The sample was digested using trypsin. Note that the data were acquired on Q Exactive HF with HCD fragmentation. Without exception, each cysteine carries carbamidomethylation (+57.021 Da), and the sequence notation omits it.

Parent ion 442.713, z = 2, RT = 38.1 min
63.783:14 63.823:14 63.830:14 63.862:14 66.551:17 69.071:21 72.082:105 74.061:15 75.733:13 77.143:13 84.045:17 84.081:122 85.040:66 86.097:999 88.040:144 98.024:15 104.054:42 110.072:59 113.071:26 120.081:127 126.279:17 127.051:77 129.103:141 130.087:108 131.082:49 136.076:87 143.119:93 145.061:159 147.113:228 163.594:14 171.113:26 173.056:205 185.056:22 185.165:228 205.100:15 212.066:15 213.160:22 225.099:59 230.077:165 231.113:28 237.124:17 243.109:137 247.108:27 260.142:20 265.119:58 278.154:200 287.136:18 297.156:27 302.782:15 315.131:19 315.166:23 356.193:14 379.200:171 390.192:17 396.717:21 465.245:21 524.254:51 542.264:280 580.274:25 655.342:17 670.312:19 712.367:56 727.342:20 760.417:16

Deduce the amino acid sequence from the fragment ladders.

The precursor, m/z 442.713 with charge state 2+, has neutral mass 883.411 Da.

The y series goes from the C-terminus, and its starting value is water plus a proton (19.018):
y1 147.113: +128.095 = K
y2 278.154: +131.041 = M
y3 379.200: +101.046 = T
y4 542.264: +163.064 = Y
y5 655.342: +113.078 = L/I
y6 712.367: +57.025 = G
Spacing between the final y ion and MH+: 172.05 = possibly D + G (order not shown)

For the b series, read from the N-terminus and start from a proton (1.007):
b2 173.056: +172.049 = possibly D + G (order not shown)
b3 230.077: +57.021 = G

What the steps support is <gap 172.049>GLYTMK; they leave the rest open. L = Leu or Ile.

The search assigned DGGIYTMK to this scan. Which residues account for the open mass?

172.049 Da is DG, whose residues add up to 172.048.
Whole peptide: calculated 883.411 Da, measured 883.411.

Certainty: 99%
Interpreted peaks: y1 (147.113), y2 (278.154), y3 (379.200), y4 (542.264), y5 (655.342), y6 (712.367), b2 (173.056), b3 (230.077), y1-H2O (129.103), y1-NH3 (130.087), y2-H2O (260.142), y4-H2O (524.254), b3-H2O (212.066), a1 (88.040), a2 (145.061), internal GI-CO (143.119), internal GI (171.113), internal YT-CO (237.124), internal YT-H2O (247.108), internal YT (265.119), immonium T (74.061), immonium K-NH3 (84.081), immonium L/I (86.097), immonium M (104.054), immonium Y (136.076)